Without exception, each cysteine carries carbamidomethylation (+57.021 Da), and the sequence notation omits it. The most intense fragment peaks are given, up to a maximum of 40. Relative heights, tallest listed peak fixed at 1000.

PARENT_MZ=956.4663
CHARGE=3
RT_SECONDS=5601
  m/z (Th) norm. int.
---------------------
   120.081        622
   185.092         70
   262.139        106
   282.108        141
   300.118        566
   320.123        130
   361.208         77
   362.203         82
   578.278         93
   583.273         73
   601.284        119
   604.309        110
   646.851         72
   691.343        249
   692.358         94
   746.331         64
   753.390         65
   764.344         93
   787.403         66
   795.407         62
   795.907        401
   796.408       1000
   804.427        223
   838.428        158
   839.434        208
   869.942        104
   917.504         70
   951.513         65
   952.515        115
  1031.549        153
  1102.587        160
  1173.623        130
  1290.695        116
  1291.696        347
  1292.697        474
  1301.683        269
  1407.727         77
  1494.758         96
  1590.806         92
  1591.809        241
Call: LDTN(deam)GVYGSTQSENVGAAANILSGWVDK (80%)
Precursor neutral mass: 2866.377 Da
Annotation: 262.139 = y2, 361.208 = y3, 604.309 = y5, 691.343 = y6, 804.427 = y7, 917.504 = y8, 1031.549 = y9, 1102.587 = y10, 1173.623 = y11, 1301.683 = y13, 601.284 = b6, 764.344 = b7, 787.403 = y7-NH3, 583.273 = b6-H2O, 746.331 = b7-H2O

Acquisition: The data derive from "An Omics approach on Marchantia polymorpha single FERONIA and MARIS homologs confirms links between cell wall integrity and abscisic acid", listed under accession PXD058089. The sample was obtained from Marchantia polymorpha. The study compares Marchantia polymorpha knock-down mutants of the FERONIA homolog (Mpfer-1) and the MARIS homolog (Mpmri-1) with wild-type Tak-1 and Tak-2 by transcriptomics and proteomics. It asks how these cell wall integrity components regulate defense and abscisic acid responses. Recorded for this sample: run type: fraction series; material: thallus with rhizoids; pooled conditions: Tak-1, Tak-2, Mpfer-1, Mpmri-1; extract: strong cation exchange fractionation; fraction: SCX fraction 5. Enzyme used for proteolysis: trypsin. Fragment spectra were generated by HCD and measured on Q Exactive Plus.